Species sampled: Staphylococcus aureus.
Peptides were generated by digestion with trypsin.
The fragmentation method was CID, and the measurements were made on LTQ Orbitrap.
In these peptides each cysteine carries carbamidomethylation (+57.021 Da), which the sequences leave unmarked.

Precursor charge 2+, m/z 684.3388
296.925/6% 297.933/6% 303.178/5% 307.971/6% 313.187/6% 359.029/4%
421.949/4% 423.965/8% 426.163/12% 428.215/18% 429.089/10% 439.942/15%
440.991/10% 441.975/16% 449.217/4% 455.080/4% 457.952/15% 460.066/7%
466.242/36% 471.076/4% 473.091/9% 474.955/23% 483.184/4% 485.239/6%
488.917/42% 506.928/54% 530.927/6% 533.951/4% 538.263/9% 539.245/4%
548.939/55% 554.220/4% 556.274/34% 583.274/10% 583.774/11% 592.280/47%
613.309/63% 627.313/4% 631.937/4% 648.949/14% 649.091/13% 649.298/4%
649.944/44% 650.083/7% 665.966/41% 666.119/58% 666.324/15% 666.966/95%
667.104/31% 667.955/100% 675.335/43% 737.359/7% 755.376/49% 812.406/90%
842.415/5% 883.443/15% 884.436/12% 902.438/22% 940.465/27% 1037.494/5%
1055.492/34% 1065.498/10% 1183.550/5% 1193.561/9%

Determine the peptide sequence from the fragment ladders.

Precursor record: m/z 684.3388 | charge 2+ | neutral mass 1366.663 Da.

The y series is read from the C-terminus and starts from water plus a proton (19.018):
y2 303.178: +284.160 = a gap consistent with Q + R
y3 466.242: +163.064 = Y
y4 613.309: +147.067 = F
y 812.406: +199.097 = a gap consistent with A + Q
y 883.443: +71.037 = A
y 940.465: +57.022 = G
y 1055.492: +115.027 = D
y 1183.550: +128.058 = Q
Difference between MH+ and the last y ion: 184.12 = a gap consistent with A + L/I

The b-ion series, read from the N-terminus, with a start of 1.007 (one proton):
b 313.187: +312.180 = a gap, not read here
b 428.215: +115.028 = D
b 485.239: +57.024 = G
b 556.274: +71.035 = A
b 755.376: +199.102 = a gap consistent with A + Q
b 902.438: +147.062 = F
b 1065.498: +163.060 = Y
b 1193.561: +128.063 = Q
Gap from the last b ion to MH+ - H2O: 156.10 = R

Reading, N- to C-terminus: {184.12}QDGA{199.102}FYQR (unresolved stretches are given as masses).

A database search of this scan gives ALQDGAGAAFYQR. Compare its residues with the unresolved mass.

Gap 184.12 -> AL (184.121)
Gap 199.102 -> GAA (199.096)
The whole peptide comes to 1366.663 Da, against 1366.663 measured.

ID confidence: 0.99
Marked peaks: 812.406 y7+, 613.309 y4+, 755.376 b9+, 592.280 y11++, 675.335 prec-H2O++, 466.242 y3+, 556.274 b6+, 1055.492 y10+, 940.465 y9+, 902.438 b10+, 428.215 b4+, 883.443 y8+, 666.324 b8-H2O+, 884.436 b10-H2O+, 583.774 y11-H2O++ 13C, 583.274 y11-H2O++, 1065.498 b11+, 1193.561 b12+, 538.263 b6-H2O+, 737.359 b9-H2O+, 485.239 b5+, 313.187 b3+, 1183.550 y11+, 303.178 y2+, 539.245 b6-NH3+, 449.217 y3-NH3+